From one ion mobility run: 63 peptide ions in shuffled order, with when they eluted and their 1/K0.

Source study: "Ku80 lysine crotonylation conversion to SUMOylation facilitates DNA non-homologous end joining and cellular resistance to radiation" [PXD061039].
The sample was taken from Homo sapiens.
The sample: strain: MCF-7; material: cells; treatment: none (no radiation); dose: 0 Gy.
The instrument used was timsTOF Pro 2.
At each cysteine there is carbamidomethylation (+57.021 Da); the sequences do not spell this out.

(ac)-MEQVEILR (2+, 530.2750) RT 55.4 min; 1/K0 = 0.891
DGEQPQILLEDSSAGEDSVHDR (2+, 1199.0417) RT 36.6 min; 1/K0 = 1.264
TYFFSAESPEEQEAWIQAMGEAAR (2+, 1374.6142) RT 78.0 min; 1/K0 = 1.333
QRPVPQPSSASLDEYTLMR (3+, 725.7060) RT 39.5 min; 1/K0 = 0.912
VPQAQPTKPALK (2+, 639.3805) RT 7.0 min; 1/K0 = 0.963
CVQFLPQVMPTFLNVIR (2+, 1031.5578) RT 85.5 min; 1/K0 = 1.206
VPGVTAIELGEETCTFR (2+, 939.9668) RT 55.1 min; 1/K0 = 1.145
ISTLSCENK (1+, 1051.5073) RT 6.2 min; 1/K0 = 1.152
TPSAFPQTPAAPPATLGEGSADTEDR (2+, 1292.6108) RT 43.8 min; 1/K0 = 1.319
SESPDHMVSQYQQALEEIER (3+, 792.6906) RT 59.2 min; 1/K0 = 0.920
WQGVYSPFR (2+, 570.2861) RT 40.0 min; 1/K0 = 0.905
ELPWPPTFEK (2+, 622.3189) RT 56.0 min; 1/K0 = 0.917
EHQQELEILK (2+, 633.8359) RT 18.0 min; 1/K0 = 0.966
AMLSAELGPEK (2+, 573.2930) RT 26.1 min; 1/K0 = 0.888
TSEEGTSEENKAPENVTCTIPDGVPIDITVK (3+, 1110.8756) RT 56.1 min; 1/K0 = 1.080
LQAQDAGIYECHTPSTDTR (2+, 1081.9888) RT 18.3 min; 1/K0 = 1.203
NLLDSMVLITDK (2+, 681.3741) RT 70.7 min; 1/K0 = 1.002
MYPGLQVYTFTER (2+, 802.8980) RT 55.5 min; 1/K0 = 1.077
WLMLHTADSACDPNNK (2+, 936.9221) RT 29.6 min; 1/K0 = 1.143
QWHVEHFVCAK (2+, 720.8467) RT 16.0 min; 1/K0 = 1.031
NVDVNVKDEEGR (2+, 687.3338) RT 7.6 min; 1/K0 = 0.980
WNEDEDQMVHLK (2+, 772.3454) RT 25.4 min; 1/K0 = 1.072
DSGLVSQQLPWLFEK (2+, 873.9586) RT 77.4 min; 1/K0 = 1.108
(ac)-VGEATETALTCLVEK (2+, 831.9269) RT 63.5 min; 1/K0 = 1.080
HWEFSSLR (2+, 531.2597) RT 24.5 min; 1/K0 = 0.881
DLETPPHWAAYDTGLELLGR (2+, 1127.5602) RT 72.8 min; 1/K0 = 1.265
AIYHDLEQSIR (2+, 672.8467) RT 24.0 min; 1/K0 = 1.016
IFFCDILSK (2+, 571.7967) RT 60.3 min; 1/K0 = 0.895
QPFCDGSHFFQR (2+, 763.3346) RT 27.3 min; 1/K0 = 1.078
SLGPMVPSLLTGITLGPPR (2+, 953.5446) RT 81.9 min; 1/K0 = 1.157
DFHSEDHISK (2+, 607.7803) RT 4.0 min; 1/K0 = 0.918
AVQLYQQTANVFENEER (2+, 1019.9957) RT 46.2 min; 1/K0 = 1.198
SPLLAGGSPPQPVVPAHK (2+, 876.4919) RT 29.6 min; 1/K0 = 1.166
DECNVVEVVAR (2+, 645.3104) RT 30.6 min; 1/K0 = 0.953
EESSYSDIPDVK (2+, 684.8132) RT 23.5 min; 1/K0 = 0.967
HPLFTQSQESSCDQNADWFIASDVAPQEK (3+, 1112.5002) RT 55.7 min; 1/K0 = 1.080
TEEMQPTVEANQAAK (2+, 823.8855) RT 12.2 min; 1/K0 = 1.045
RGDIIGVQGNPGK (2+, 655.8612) RT 9.0 min; 1/K0 = 0.938
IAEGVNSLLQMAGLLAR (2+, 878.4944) RT 84.4 min; 1/K0 = 1.137
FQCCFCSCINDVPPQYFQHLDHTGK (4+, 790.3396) RT 50.3 min; 1/K0 = 0.974
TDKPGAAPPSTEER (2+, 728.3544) RT 5.5 min; 1/K0 = 0.999
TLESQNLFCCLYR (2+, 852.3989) RT 56.0 min; 1/K0 = 1.086
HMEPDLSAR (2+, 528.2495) RT 8.0 min; 1/K0 = 0.890
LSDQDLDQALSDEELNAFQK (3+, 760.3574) RT 63.7 min; 1/K0 = 0.998
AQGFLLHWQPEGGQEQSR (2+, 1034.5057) RT 40.1 min; 1/K0 = 1.202
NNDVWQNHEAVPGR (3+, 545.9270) RT 14.8 min; 1/K0 = 0.890
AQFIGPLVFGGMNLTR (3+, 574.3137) RT 77.5 min; 1/K0 = 0.916
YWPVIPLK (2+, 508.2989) RT 56.2 min; 1/K0 = 0.874
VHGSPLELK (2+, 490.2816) RT 9.7 min; 1/K0 = 0.842
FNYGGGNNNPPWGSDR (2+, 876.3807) RT 29.5 min; 1/K0 = 1.070
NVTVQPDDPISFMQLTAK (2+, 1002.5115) RT 69.0 min; 1/K0 = 1.185
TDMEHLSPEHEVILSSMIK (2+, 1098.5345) RT 47.5 min; 1/K0 = 1.243
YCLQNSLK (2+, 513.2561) RT 16.7 min; 1/K0 = 0.879
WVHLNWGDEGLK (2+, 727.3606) RT 43.8 min; 1/K0 = 1.012
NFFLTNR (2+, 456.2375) RT 28.6 min; 1/K0 = 0.825
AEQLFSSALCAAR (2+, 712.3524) RT 40.7 min; 1/K0 = 1.050
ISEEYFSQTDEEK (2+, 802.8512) RT 21.9 min; 1/K0 = 1.038
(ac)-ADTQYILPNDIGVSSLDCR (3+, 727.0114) RT 74.4 min; 1/K0 = 0.980
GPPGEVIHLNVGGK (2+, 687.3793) RT 26.0 min; 1/K0 = 1.009
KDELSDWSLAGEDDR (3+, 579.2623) RT 35.1 min; 1/K0 = 0.819
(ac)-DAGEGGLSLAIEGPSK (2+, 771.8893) RT 53.7 min; 1/K0 = 1.054
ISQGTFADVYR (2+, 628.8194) RT 28.0 min; 1/K0 = 0.937
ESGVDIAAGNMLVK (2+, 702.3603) RT 42.1 min; 1/K0 = 0.989